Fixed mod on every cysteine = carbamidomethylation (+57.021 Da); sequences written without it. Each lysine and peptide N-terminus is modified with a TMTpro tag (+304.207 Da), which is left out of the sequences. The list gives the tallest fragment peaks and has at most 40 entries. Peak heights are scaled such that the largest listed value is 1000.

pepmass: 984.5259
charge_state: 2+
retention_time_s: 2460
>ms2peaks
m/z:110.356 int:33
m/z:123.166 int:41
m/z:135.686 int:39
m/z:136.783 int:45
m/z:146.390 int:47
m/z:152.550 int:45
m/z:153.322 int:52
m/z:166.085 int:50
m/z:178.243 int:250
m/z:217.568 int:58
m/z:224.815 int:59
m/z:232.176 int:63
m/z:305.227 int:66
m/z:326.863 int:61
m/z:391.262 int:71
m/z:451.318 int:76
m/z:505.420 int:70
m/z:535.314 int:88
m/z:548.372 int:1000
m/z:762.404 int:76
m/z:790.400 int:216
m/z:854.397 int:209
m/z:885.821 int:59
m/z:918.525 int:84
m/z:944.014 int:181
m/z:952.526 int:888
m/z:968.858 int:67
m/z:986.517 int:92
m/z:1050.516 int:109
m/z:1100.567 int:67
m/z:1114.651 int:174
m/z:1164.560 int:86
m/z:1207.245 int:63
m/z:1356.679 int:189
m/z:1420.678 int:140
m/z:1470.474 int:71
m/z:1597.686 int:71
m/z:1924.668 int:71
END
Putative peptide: NGSM[Oxidation]GSPVNQQPK
Confidence in the match: good
Alternatives: none
Modifications: oxidation on M4
Chemical formula: C70[13C]14H140N20[15N]4O27S
Theoretical neutral mass: 1967.0392 Da
Error: -1.0 ppm
Intensity explained: 68%
Protein match: Protein FAM219A (FAM219A, Q8IW50)
Protein positions: 67-79
Stretches of unproven order: N1-S6, P7-V8
Annotation: a(1)+ at 391.26; y(1)+ at 451.32; a(3)+ at 535.31; y(2)+ at 548.37; b(6)-CH4SO+ at 790.40; b(6)+ at 854.40; y(5)+ at 918.53; p-CH4SO++ at 952.53; b(8)-CH4SO+ at 986.52; b(8)+ at 1050.52; b(9)-CH4SO+ at 1100.57; y(7)+ at 1114.65; b(9)+ at 1164.56; b(11)-CH4SO+ at 1356.68; b(11)+ at 1420.68

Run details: The sample under study is from Homo sapiens. Sample details: strain: GSC456; material: glioblastoma stem cells; health: glioblastoma; fraction: 04. The enzyme used for digestion was trypsin. Spectra were acquired by HCD fragmentation; the instrument was Orbitrap Fusion Lumos.